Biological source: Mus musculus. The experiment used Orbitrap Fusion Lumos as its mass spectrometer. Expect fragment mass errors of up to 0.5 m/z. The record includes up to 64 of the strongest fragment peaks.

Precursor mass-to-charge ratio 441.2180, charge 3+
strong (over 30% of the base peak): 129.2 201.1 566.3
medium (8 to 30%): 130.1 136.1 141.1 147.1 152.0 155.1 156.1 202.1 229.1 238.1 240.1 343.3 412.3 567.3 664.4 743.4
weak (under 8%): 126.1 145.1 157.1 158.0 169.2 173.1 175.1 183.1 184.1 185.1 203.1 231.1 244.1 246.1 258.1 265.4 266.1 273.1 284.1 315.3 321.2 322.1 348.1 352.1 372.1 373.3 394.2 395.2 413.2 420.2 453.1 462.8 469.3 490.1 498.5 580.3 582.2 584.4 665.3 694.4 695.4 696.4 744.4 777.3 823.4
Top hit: DIATEKPGS[Phospho]PVK [0.95]; else DIAT[Phospho]EKPGSPVK [0.05]
Mods: phosphorylation on S9
Error: -0.4 ppm
Intensity explained: 46%
Backbone bonds with an ion: 5 of 11
Protein match: Beta-adducin (Add2, Q9QYB8)
Location: 586-597
Protein's organism: Mus musculus
Precursor neutral mass: 1320.632 Da
Order not fixed by the main ion series: D1-I2, A3-K6, P7-S9
Matched peaks (best match): 147.1 (y1) | 246.1 (y2) | 343.3 (y3) | 664.4 (y6) | 229.1 (b2) | 129.2 (y1-18) | 469.3 (y5-98) | 566.3 (y6-98) | 694.4 (y7-98) | 823.4 (y8-98) | 462.8 (y9-98^2) | 201.1 (a2) | 412.3 (y4-98 or y8-98^2) | 665.3 (y6 iso1)